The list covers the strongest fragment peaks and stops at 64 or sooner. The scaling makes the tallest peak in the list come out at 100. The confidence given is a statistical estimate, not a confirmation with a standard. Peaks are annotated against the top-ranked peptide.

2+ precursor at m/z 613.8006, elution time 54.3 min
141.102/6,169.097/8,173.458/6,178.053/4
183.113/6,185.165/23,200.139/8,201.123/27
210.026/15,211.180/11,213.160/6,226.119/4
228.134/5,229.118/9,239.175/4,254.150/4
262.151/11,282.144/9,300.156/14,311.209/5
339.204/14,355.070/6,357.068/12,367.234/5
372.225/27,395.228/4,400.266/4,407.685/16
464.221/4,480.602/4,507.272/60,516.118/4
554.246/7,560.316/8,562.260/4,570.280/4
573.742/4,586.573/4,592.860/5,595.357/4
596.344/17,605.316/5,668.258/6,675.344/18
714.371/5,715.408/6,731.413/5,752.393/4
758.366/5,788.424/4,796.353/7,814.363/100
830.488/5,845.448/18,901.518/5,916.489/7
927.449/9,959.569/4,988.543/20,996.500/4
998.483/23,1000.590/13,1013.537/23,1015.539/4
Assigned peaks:
554.25,y4+
814.36,y6+ +PY
407.69,y6++
927.45,y7+ +L
998.48,y8+ +A
229.12,b2+ +EV
300.16,b3+ +A
796.35,y6-H2O+
282.14,b3-H2O+
395.23,b4-H2O+
201.12,a2+
668.26,int. PYYED
Peptide matches:
1) EVALPYYEDK - 0.90
Chemical formula: C57H83N11O19; Theoretical neutral mass: 1225.5867 Da; Mass error: -0.0 ppm; Bond coverage: 4 of 9; Precursor neutral mass: 1225.587 Da

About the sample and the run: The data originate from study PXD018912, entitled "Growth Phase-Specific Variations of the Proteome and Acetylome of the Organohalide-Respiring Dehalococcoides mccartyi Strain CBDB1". The sample analysed here came from Dehalococcoides mccartyi CBDB1. Recorded for this sample: strain: CBDB1; material: cells; medium: carbonate-buffered synthetic medium with acetate, hydrogen and 1,2,3-trichlorobenzene. The proteins were cleaved with trypsin.